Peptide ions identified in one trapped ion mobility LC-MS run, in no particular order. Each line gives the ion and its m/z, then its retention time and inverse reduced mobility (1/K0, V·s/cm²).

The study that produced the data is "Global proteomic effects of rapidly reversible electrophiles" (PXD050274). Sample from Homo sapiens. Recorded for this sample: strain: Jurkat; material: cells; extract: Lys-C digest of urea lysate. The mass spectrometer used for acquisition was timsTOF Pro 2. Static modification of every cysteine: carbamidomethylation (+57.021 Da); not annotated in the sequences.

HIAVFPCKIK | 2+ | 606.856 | 24.1 min | 0.974
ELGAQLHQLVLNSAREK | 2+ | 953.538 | 31.5 min | 1.231
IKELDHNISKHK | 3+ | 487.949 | 13.2 min | 0.728
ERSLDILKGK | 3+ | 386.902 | 22.8 min | 0.722
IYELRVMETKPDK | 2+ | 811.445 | 26.3 min | 1.081
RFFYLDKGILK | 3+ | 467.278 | 32.5 min | 0.773
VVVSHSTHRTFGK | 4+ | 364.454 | 13.6 min | 0.716
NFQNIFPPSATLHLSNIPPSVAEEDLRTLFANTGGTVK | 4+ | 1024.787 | 49.3 min | 1.122
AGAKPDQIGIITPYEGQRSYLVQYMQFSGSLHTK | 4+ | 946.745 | 39.4 min | 1.154
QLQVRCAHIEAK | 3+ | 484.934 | 19.2 min | 0.818
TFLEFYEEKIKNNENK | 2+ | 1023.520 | 33.5 min | 1.212
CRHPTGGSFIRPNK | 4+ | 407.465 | 15.6 min | 0.778
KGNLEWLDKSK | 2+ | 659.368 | 23.3 min | 0.959
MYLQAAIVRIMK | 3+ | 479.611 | 39.2 min | 0.806
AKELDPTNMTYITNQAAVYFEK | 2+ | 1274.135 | 41.2 min | 1.268
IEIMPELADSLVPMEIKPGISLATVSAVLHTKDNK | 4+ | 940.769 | 49.6 min | 1.176
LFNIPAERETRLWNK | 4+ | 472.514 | 32.3 min | 0.816
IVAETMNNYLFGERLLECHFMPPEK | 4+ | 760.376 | 43.0 min | 0.986
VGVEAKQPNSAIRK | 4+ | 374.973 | 16.2 min | 0.712
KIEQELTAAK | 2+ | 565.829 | 19.1 min | 0.899
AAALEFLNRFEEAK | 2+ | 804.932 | 38.6 min | 1.112
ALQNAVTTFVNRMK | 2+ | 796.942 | 36.3 min | 1.101
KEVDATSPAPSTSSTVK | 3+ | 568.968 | 17.6 min | 0.884
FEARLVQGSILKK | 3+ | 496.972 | 29.9 min | 0.818
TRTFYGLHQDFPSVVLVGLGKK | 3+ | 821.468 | 37.2 min | 1.063
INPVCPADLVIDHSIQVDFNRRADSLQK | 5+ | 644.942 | 37.9 min | 0.914
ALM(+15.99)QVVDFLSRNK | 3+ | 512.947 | 36.2 min | 0.801
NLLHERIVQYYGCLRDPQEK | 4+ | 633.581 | 30.7 min | 0.881
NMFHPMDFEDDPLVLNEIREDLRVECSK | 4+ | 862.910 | 44.4 min | 0.969
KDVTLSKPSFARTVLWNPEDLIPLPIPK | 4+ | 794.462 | 46.2 min | 1.067